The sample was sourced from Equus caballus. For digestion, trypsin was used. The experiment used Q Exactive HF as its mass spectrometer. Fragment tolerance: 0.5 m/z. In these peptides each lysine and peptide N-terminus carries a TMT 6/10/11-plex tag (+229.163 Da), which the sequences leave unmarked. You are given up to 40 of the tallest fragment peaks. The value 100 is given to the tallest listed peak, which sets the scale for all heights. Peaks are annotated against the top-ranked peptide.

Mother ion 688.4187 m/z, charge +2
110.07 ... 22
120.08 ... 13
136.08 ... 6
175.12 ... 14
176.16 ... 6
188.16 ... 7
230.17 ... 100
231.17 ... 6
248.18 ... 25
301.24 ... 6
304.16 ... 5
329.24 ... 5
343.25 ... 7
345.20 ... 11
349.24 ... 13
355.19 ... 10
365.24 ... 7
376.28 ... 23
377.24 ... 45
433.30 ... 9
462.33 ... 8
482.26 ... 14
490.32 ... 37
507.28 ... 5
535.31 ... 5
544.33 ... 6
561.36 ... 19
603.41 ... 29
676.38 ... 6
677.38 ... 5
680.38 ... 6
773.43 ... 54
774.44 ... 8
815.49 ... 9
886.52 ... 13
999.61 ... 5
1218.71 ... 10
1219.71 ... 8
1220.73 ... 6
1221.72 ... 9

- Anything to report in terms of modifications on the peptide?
  Yes. On the peptide: oxidation on M1.

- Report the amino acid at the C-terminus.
  K, that is, lysine.

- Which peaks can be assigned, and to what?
  376.28 y1, 676.38 y4, 773.43 y5, 886.52 y6, 999.61 y7, 377.24 b1, 490.32 b2, 603.41 b3, 544.33 y3-18, 349.24 a1, 462.33 a2, 774.44 y5 isotope

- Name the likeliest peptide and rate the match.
  M(+15.99)LLPNVSK (confident, 99%)

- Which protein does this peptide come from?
  Uncharacterized protein (A0A9L0SFZ2), residues 1 to 8.

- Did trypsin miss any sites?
  The peptide contains none.